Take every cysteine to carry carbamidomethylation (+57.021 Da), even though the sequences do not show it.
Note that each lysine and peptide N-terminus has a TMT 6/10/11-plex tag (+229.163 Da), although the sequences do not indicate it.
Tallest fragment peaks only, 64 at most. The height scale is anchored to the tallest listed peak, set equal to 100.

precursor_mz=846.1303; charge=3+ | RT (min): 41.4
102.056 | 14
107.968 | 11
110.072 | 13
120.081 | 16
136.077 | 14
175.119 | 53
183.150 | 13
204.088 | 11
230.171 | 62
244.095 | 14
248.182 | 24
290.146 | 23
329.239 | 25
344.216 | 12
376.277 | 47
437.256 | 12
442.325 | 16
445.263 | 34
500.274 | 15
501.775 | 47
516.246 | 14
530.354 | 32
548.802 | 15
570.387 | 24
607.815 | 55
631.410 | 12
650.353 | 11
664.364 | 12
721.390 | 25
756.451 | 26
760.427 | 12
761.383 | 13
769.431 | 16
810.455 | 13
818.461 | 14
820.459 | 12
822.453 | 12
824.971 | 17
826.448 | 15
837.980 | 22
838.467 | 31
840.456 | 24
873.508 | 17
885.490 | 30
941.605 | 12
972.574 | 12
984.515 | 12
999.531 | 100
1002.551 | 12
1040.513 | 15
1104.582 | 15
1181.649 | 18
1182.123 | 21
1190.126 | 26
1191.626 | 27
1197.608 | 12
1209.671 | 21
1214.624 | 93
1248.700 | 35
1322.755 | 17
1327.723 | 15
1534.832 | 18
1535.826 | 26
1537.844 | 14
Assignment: VLQGEENPLLPDEKPEDR (confident)
Modified residues: only the fixed ones | Theoretical neutral mass: 2535.3586 Da | Precursor mass error: +4.1 ppm | Intensity explained: 59%
Peak assignments:
102.056 imm. E
175.119 y1+
230.171 whole tag
244.095 EN internal
290.146 y2+
329.239 b1+
437.256 y5++
442.325 b2+
501.775 y6++
516.246 y4+
570.387 b3+
607.815 y8++
664.364 y9++
756.451 b5+
760.427 y11-H2O++
769.431 y11++
826.448 y12++
840.456 precursor-NH3+++
873.508 y5+
885.490 b6+
999.531 b7+
1002.551 y6+
1104.582 y17++
1181.649 b17++
1197.608 y8-NH3+
1209.671 b9+
1214.624 y8+
1322.755 b10+
1327.723 y9+
1534.832 b12+
1535.826 b12+ isotope
1537.844 y11+

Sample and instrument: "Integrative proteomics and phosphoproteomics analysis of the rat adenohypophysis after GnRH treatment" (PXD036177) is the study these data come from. Species of origin: Rattus norvegicus. Sample details: material: adenohypophysis; multiplexed conditions: negative control and GnRH (gonadorelin) treated. Proteolysis: trypsin. The instrument in this experiment was Q Exactive HF; ions were fragmented by HCD.